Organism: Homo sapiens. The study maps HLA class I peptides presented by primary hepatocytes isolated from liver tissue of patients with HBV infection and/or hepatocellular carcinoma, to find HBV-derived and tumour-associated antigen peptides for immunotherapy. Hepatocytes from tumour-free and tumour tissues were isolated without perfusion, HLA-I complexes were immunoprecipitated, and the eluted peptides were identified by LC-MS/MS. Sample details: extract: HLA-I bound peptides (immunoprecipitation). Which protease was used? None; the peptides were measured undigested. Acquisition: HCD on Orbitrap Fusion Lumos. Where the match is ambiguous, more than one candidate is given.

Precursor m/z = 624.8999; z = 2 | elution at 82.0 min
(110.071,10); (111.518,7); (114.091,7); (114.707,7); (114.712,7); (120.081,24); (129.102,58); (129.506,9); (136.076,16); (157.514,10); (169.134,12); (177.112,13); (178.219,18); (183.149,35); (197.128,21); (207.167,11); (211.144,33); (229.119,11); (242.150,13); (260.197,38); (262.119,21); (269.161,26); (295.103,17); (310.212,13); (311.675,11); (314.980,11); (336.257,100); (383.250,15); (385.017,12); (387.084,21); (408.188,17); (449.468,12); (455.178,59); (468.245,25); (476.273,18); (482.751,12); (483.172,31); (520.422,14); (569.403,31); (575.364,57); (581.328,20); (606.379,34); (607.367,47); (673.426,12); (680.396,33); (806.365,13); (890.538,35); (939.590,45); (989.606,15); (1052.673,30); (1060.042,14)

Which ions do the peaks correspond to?
y2 +KL = 260.20, y5 +PLV = 569.40, y8 +EQI = 939.59, y9 +I = 1052.67, y10^2+ +P = 575.36, b2 +VP = 197.13, b3 +I = 310.21, b6 +EQI = 680.40, b8 +PL = 890.54, b9 +V = 989.61, y1-H2O = 114.09, a2 = 169.13, internal PIEQ = 468.25, internal PIEQI = 581.33

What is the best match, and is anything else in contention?
#1 VPIEQIPLVKL | firm, 99%

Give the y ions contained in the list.
y2, y5, y8, y9 and y10.

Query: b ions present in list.
b2, b3, b6, b8 and b9.